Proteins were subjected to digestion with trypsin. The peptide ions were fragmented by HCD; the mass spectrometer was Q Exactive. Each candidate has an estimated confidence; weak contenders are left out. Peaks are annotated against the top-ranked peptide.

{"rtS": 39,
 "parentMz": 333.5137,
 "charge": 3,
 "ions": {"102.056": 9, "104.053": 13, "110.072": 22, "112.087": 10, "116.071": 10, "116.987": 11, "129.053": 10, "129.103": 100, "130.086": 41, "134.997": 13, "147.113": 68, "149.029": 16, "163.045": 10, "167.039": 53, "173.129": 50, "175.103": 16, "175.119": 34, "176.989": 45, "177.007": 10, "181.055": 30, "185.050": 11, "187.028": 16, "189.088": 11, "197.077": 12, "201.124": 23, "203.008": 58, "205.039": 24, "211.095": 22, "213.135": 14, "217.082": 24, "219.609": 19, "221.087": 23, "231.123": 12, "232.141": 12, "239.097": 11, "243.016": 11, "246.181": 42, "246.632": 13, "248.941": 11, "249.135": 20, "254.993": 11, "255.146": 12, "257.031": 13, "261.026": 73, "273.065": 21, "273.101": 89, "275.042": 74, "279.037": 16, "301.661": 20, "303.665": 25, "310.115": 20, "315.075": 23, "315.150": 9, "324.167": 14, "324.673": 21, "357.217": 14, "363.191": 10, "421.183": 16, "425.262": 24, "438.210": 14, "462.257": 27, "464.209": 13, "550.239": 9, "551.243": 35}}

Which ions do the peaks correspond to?
102.06 (imm(E)); 110.07 (imm(H)); 129.10 (y1-H2O); 130.09 (y1-NH3); 147.11 (y1); 211.10 (b4-NH3(2+)); 219.61 (b4(2+)); 246.18 (y2); 249.14 (b2-NH3); 357.22 (y3-H2O); 421.18 (b4-NH3); 438.21 (b4); 462.26 (y4)

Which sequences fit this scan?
{"KHGDVSEVK": "98%"}

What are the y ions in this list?
y1, y2 and y4.

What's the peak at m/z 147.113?
m/z 147.113 is identified as y1, representing the last residue (K), charge 1+.

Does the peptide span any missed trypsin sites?
1 found, after K1.

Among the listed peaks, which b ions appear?
b4.